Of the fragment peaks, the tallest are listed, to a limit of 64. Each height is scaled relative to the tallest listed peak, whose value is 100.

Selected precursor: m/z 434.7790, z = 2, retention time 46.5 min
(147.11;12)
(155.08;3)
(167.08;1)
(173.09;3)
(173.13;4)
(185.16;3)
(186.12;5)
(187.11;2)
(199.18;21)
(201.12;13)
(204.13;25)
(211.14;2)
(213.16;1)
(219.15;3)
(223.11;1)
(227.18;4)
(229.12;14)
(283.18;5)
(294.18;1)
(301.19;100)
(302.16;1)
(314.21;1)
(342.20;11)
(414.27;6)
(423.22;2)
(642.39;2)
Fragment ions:
147.11  y1 +K
204.13  y2 +G
301.19  y3 +P
414.27  y4 +I
642.39  y6 +DI
227.18  b2 +IL
342.20  b3 +D
186.12  y2-18
187.11  y2-17
283.18  y3-18
199.18  a2
314.21  a3
155.08  internal-PG
201.12  internal-LD-28
211.14  internal-IP
229.12  internal-LD
Match: ILDIIPGK
Estimated confidence: very high, 99%
Molecular formula: C41H73N9O11; Monoisotopic mass: 867.5430 Da; Precursor error: +0.6 ppm; Intensity explained: 92%; Cleavages seen: 6 of 7; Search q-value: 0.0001; Protein: Transaldolase (MMYC01_207653, A0A175VW03); Protein's organism: Madurella mycetomatis; Observed mass: 867.543 Da

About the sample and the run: Sampled organism(s): Madurella mycetomatis. Conditions of this sample: strain: MM55; material: mycelia; treatment: iron limitation; time: 7 days; medium: iron-deplete yeast nitrogen base with glucose and glutamine, pH 6.5; extract: SDS lysate, FASP tryptic digest. The protein sample was treated with trypsin for digestion. Instrument: Q Exactive; fragmentation: HCD.